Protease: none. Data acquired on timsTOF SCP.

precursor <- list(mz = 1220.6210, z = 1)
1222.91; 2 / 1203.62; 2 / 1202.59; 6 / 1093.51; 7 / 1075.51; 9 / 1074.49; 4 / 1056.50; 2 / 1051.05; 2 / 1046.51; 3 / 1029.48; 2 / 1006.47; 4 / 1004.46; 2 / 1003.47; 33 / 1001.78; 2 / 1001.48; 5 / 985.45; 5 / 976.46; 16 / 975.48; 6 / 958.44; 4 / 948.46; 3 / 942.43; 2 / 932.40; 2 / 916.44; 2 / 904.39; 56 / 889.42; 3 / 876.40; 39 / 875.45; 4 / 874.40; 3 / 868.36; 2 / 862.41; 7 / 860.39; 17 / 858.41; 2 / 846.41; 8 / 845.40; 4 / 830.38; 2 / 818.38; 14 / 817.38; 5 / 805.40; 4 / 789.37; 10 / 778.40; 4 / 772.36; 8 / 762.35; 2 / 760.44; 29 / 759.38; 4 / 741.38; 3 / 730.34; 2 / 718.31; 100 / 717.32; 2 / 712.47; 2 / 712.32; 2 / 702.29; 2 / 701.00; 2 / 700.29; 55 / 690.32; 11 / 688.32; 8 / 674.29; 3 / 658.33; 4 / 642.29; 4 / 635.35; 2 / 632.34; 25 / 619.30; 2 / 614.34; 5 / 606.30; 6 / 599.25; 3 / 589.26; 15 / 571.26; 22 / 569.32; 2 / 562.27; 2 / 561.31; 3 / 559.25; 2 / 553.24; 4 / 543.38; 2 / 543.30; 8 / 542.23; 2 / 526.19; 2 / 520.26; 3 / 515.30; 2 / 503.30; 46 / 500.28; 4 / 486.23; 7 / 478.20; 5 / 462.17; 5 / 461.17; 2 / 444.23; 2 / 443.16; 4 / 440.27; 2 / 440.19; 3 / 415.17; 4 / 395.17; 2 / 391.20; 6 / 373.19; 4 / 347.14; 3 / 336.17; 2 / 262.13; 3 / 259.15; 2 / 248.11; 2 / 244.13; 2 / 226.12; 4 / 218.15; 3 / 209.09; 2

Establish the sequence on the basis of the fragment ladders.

With m/z 1220.6210 and charge 1+, the precursor has a neutral mass of 1219.614 Da.

y ladder as read from the C-terminus, with water plus a proton (19.018) as the base:
y2 218.15: +199.13 = a gap that could be A + K
y4 503.30: +285.15 = a gap that could be E + R, or V + W
y5 632.34: +129.04 = E
y6 760.44: +128.10 = K
y7 875.45: +115.01 = D
Last y ion to whole peptide (MH+): 345.17 = a stretch of undetermined residues

b fragments, read from the N-terminus, starting with one proton (1.007):
b? 461.17: +460.16 = a stretch of undetermined residues
b? 589.26: +128.09 = K
b? 718.31: +129.05 = E
b? 904.39: +186.08 = W
b? 1003.47: +99.08 = V
b? 1074.49: +71.02 = A
Remaining mass between the last b ion and MH+ - H2O: 128.12 = K

Together the steps give <gap 345.17>DKEWVAK, with each open stretch written as its mass.

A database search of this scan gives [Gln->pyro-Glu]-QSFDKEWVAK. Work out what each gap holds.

345.17: [Gln->pyro-Glu]-QSF, 345.132 by calculation
Calculated mass 1219.587 Da; observed 1219.614 Da.

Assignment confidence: very high
Ion assignments:
y2: 218.15
y4: 503.30
y5: 632.34
y6: 760.44
y7: 875.45
b4: 461.17
b5: 589.26
b6: 718.31
b7: 904.39
b8: 1003.47
b9: 1074.49
y5-H2O: 614.34
b5-H2O: 571.26
b6-H2O: 700.29
b8-H2O: 985.45
b9-H2O: 1056.50
a6: 690.32
a7: 876.40
a9: 1046.51
precursor-H2O: 1202.59
int DK: 244.13
int FDK: 391.20
int KEW: 444.23
int EWVA: 486.23
int KEWV: 543.30
int DKEW: 559.25
b8 iso1: 1004.46